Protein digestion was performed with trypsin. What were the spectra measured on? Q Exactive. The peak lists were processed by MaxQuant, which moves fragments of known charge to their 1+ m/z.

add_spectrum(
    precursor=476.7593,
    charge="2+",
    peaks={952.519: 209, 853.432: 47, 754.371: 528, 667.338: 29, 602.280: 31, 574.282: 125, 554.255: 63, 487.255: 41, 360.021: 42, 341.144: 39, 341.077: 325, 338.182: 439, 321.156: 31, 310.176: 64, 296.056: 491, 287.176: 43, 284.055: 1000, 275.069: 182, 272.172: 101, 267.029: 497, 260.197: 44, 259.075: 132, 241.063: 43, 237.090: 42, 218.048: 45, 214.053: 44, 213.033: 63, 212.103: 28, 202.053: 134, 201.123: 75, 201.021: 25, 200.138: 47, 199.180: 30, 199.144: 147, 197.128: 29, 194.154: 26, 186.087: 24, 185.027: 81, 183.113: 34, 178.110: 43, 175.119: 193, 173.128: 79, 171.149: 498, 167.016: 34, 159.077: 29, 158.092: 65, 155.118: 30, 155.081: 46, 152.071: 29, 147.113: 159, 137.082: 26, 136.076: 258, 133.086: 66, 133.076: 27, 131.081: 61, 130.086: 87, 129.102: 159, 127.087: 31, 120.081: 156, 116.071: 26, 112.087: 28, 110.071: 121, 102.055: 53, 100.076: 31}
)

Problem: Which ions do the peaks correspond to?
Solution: y1 +R at 175.119 | y2 +Y at 338.182 | y4 +TD at 554.255 | y5 +L at 667.338 | y6 +S at 754.371 | y7 +V at 853.432 | b2 +VV at 199.144 | y1-NH3 at 158.092 | y2-NH3 at 321.156 | a2 at 171.149 | immonium R-NH3 at 112.087 | immonium Y at 136.076

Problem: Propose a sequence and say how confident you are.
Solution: VVSLTDYR
Confidence: 0.99

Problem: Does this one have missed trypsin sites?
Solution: Missed sites: 0.

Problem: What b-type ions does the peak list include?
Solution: b2.